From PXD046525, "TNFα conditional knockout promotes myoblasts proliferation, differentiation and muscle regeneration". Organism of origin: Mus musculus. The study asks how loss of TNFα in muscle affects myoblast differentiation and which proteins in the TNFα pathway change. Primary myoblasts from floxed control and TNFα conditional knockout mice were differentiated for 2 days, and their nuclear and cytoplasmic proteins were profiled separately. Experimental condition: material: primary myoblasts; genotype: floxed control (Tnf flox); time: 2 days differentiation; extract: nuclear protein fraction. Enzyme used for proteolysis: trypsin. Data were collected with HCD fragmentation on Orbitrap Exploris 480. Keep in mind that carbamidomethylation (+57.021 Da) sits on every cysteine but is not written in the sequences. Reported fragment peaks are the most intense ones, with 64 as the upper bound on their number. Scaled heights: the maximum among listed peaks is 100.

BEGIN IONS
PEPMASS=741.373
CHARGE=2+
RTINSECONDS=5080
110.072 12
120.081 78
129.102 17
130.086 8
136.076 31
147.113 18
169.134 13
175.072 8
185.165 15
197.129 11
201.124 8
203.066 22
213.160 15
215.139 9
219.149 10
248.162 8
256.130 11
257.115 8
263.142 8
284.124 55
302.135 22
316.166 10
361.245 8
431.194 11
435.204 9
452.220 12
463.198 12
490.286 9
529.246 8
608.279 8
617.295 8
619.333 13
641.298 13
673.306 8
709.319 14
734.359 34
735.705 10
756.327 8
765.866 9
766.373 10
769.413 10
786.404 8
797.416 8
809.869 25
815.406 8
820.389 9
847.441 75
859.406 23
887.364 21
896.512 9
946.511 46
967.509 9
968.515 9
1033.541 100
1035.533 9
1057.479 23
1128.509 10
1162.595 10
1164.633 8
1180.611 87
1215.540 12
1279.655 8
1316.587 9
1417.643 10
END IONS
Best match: N[+0.9840]SVFSVLDEEITK
Certainty: 98%
Could also be: -
Mods: deamidation on N1
Elemental formula: C65H104N14O25
Monoisotopic mass: 1480.7297 Da
Bonds covered: 11 of 12
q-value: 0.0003
From protein: Microtubule-actin cross-linking factor 1, isoforms 1/2/3/4 (Macf1, Q9QXZ0)
Residues: 1211-1223
Species: Mus musculus
Precursor neutral mass: 1480.731 Da
Residues the ladder does not order: N1-S2
Fragment matches:
y1	147.113
y2	248.162
y3	361.245
y4	490.286
y5	619.333
y6	734.359
y7	847.441
y8	946.511
y9	1033.541
y10	1180.611
b2	203.066
b3	302.135
y1-18	129.102
y1-17	130.086
y10-18	1162.595
b3-18	284.124
b4-18	431.194
b6-18	617.295
a2	175.072
int VL-28	185.165
int IT-18	197.129
int VL	213.160
int IT	215.139
immonium F	120.081